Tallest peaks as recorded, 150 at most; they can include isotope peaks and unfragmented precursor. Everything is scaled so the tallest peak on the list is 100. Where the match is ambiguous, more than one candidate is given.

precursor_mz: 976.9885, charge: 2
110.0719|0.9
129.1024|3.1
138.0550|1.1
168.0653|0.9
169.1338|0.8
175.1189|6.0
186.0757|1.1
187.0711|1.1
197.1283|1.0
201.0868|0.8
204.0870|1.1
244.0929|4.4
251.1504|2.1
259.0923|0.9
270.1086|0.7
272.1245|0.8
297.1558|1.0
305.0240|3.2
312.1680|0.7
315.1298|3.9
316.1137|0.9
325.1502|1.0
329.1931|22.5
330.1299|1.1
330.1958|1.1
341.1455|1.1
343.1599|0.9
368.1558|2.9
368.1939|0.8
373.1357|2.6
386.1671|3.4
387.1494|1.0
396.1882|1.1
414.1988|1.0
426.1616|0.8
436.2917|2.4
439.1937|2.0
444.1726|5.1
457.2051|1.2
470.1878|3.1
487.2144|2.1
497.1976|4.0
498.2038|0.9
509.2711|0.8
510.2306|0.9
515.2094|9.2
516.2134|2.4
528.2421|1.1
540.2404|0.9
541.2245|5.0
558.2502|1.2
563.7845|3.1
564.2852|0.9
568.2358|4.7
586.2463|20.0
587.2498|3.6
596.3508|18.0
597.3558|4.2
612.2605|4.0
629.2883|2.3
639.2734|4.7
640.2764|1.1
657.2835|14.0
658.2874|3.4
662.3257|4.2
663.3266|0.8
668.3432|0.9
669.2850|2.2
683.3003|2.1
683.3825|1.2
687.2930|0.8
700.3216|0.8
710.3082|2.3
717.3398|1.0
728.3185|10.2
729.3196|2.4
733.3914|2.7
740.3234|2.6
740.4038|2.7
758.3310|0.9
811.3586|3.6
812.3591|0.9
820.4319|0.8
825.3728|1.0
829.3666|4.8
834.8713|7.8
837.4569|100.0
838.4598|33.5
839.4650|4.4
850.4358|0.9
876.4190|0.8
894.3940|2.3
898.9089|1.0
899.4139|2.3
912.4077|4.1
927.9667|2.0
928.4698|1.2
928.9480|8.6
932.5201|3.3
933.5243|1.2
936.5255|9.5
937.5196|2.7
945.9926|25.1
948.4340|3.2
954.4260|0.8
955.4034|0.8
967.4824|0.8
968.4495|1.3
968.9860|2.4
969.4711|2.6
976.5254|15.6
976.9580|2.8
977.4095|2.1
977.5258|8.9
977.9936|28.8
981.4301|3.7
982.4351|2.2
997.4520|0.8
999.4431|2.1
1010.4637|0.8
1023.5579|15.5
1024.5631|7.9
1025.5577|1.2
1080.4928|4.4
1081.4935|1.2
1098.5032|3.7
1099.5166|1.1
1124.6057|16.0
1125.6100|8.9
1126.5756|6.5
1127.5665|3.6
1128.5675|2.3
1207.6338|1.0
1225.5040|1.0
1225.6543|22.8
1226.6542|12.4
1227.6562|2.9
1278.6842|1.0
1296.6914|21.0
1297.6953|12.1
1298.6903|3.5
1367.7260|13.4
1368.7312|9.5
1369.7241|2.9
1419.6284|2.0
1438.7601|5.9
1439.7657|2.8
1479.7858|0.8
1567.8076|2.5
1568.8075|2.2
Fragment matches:
169.13: int VP-CO
175.12: y1
187.07: int GE
197.13: int VP
201.09: int EA
244.09: int GGE
259.09: int EE
272.12: int EAA
312.17: y3-NH3
315.13: int AGGE
316.11: int GEE
329.19: y3
330.13: int EEA
330.20: y3 M+1
343.16: int EAAA
368.16: b5-H2O
373.14: int GGEE
386.17: b5
387.15: int GEEA
396.19: int PGSPG
487.21: a6
497.20: b6-H2O
498.20: b6-H2O M+1
509.27: int PGSPGL
515.21: b6
516.21: b6 M+1
558.25: a7
568.24: b7-H2O
586.25: b7
587.25: b7 M+1
596.35: y6
597.36: y6 M+1
629.29: a8
639.27: b8-H2O
640.28: b8-H2O M+1
657.28: b8
658.29: b8 M+1
683.38: y7
700.32: a9
710.31: b9-H2O
728.32: b9
729.32: b9 M+1
740.40: y8
811.36: b10-H2O
812.36: b10-H2O M+1
820.43: y9-NH3
829.37: b10
837.46: y9
838.46: y9 M+1
839.47: y9 M+2
912.41: b11-H2O
936.53: y10
999.44: b12-H2O
1023.56: y11
1024.56: y11 M+1
1025.56: y11 M+2
1098.50: b13-H2O
1124.61: y12
1125.61: y12 M+1
1207.63: y13-H2O
1225.65: y13
1226.65: y13 M+1
1227.66: y13 M+2
1278.68: y14-H2O
1296.69: y14
1297.70: y14 M+1
1298.69: y14 M+2
1367.73: y15
1368.73: y15 M+1
1369.72: y15 M+2
1438.76: y16
1439.77: y16 M+1
1567.81: y17
1568.81: y17 M+1
Ranked matches:
1. AAGGEEAAATTSVPGSPGLPGR (high)
Molecular formula: C81H133N25O31
Mass error: +1.3 ppm
Bonds covered: 14 of 21
Organism: Homo sapiens
Observed mass: 1951.962 Da
Order not fixed by the main ion series: A1-E5, P17-L19, P20-G21

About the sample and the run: The material is from Homo sapiens. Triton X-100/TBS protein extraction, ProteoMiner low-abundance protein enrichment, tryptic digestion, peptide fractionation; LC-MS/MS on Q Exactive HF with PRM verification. Precursor fragmentation: HCD.